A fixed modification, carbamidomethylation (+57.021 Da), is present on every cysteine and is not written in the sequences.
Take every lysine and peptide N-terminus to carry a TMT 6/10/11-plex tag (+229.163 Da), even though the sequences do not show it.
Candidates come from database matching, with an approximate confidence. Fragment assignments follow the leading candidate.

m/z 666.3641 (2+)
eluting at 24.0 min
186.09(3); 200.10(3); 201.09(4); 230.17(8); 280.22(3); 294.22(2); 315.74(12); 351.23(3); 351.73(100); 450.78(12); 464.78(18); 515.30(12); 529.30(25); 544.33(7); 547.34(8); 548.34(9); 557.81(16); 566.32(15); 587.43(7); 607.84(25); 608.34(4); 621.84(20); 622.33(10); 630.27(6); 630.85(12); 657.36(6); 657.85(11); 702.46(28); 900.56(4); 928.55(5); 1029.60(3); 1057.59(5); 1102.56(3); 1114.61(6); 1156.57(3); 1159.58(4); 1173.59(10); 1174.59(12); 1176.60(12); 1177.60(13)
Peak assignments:
m/z 200.10: y2-18
m/z 201.09: y2-17
m/z 230.17: cleaved tag
m/z 464.78: b4^2+
m/z 529.30: b5^2+
m/z 557.81: b6^2+
m/z 587.43: b1
m/z 621.84: b7^2+
m/z 630.27: y6
m/z 657.36: prec-18^2+
m/z 657.85: prec-17^2+
m/z 702.46: b2
m/z 900.56: a4
m/z 928.55: b4
m/z 1029.60: a5
m/z 1057.59: b5
m/z 1114.61: b6
Top candidate: KDPEEGQA
Est. probability: 99%
Monoisotopic mass: 1330.7134 Da
Cleavages seen: 6 of 7
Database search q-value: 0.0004
Order taken from the database: P3-E4

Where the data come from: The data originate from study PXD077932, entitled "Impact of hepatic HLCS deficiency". Sample: Mus musculus. Digestion protease: trypsin. Mass spectrometer Orbitrap Fusion Lumos, fragmentation HCD.